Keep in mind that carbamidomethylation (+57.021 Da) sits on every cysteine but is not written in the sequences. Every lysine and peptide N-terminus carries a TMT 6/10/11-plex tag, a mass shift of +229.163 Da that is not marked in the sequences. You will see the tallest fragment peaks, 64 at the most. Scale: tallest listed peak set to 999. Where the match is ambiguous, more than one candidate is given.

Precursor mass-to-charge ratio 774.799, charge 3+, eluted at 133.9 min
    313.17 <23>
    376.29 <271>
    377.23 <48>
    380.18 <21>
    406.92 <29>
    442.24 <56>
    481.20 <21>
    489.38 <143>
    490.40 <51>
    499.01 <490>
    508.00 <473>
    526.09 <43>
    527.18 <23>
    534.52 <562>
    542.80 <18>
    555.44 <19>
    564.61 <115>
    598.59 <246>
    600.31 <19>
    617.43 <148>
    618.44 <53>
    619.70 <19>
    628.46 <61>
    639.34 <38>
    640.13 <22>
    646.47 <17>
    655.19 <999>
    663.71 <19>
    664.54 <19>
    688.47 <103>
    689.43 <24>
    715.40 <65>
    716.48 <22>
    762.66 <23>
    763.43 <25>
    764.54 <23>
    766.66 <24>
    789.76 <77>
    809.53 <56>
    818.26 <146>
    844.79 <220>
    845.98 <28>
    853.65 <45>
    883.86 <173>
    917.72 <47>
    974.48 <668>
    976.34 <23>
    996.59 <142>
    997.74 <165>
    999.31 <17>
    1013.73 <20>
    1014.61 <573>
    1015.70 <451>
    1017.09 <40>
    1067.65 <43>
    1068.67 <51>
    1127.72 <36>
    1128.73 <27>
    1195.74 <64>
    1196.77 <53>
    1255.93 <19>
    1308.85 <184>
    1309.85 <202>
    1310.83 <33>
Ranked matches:
1) LLGSDPALAQLPQTAQLK (99%)
Molecular formula: C99[13C]8H182N24[15N]2O30; Monoisotopic mass: 2321.3724 Da; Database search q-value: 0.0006; Protein match: E3 ubiquitin-protein ligase (PAPYR_5673, A0ABQ8UGX6); Protein positions: 5441-5458; Precursor neutral mass: 2321.375 Da; Order not fixed by the main ion series: L1-D5, P6-L8, P12-T14
Assignments:
376.29 y1
489.38 y2
617.43 y3
688.47 y4
1014.61 y7
508.00 y7(2+)
1127.72 y8
564.61 y8(2+)
628.46 y9(2+)
715.40 b5
996.59 b8
499.01 b8(2+)
1067.65 b9
534.52 b9(2+)
1195.74 b10
598.59 b10(2+)
1308.85 b11
655.19 b11(2+)
818.26 b14(2+)
974.48 b17(2+)
1309.85 y10-NH3
844.79 b15-H2O(2+)
377.23 y1+i
490.40 y2+i
618.44 y3+i
689.43 y4+i
716.48 b5+i
1015.70 y7+i
1128.73 y8+i
1196.77 b10+i
1310.83 y10-NH3+i

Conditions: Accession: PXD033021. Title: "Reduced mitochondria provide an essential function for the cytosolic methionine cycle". Taxonomy: Paratrimastix pyriformis. Recorded for this sample: material: cells; tmt channels: differential centrifugation subcellular fractions (LOPIT). enzyme=trypsin. Note that the data were acquired on Orbitrap Fusion with CID fragmentation. Fragment tolerance: 0.5 m/z.